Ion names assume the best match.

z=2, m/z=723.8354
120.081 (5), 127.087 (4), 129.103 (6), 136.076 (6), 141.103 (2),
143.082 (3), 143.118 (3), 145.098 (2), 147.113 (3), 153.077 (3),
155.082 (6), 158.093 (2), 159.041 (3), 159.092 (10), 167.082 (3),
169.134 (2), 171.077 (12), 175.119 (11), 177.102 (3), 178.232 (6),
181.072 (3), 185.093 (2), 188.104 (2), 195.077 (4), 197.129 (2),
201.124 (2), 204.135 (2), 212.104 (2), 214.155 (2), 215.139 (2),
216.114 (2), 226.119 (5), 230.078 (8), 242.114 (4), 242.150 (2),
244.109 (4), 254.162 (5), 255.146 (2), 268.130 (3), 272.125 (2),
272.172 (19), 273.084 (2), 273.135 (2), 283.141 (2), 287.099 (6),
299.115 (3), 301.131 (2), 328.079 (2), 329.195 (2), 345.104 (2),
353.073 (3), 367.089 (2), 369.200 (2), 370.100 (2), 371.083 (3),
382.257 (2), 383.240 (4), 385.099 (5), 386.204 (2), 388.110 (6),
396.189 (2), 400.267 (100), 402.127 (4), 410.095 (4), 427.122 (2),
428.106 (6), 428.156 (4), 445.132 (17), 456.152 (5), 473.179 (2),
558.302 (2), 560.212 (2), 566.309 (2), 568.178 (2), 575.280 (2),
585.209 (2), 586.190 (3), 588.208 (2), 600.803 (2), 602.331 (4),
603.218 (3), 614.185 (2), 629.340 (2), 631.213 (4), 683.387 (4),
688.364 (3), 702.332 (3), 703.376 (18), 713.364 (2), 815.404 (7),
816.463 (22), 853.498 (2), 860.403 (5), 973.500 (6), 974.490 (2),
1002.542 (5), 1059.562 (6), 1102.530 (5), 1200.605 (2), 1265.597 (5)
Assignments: y1 (147.113), y3 (400.267), y5 (602.331), y6 (703.376), y7 (816.463), y8 (1002.542), y9 (1059.562), b1 (159.041), b2 (273.084), b3 (388.110), b4 (445.132), b5 (631.213), y1-H2O (129.103), y3-H2O (382.257), y3-NH3 (383.240), b3-H2O (370.100), b3-NH3 (371.083), b4-H2O (427.122), b4-NH3 (428.106), b5-NH3 (614.185), a5 (603.218), int LT-H2O (197.129), int LT (215.139), int GW-CO (216.114), int ND (230.078), int GW (244.109), int PR (254.162), int NDG (287.099), int NDGW (473.179), W immonium (159.092)
Sequences that fit:
  [+43.0058]-DNDGWLTSDPRK (0.80)
Precursor neutral mass: 1445.656 Da

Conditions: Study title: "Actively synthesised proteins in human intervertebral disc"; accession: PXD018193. The material is from Homo sapiens. Recorded for this sample: material: nucleus pulposus; treatment: ex vivo explant culture with heavy arginine and lysine in hypoxia (1% oxygen); time: 7 days; medium: arginine- and lysine-free alpha-MEM with 10% dialysed FBS, Arg6 and Lys4. Enzymatic digestion was performed using trypsin. MS instrument: Orbitrap Fusion Lumos | fragmentation: HCD.